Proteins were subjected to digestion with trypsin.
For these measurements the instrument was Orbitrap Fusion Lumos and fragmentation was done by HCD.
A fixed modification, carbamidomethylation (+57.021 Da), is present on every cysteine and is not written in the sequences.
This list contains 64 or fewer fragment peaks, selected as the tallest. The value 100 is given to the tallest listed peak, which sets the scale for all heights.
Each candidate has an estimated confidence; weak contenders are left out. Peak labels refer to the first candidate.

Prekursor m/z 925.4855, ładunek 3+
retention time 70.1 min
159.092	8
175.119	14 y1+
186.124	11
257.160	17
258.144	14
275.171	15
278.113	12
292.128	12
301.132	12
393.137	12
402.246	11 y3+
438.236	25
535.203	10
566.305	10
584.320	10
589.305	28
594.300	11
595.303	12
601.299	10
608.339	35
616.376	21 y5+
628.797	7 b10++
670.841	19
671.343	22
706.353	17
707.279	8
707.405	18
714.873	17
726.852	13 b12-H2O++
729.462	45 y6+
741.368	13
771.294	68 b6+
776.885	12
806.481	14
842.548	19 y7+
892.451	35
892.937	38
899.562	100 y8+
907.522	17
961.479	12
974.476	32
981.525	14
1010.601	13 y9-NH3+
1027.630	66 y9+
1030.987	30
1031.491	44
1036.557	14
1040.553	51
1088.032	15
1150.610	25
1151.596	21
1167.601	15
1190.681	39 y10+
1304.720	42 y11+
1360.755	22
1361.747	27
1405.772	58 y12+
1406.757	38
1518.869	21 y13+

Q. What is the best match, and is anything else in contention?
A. M(+15.99)EIHEDPKFLITNYQGILTLNIR (confidence 99%)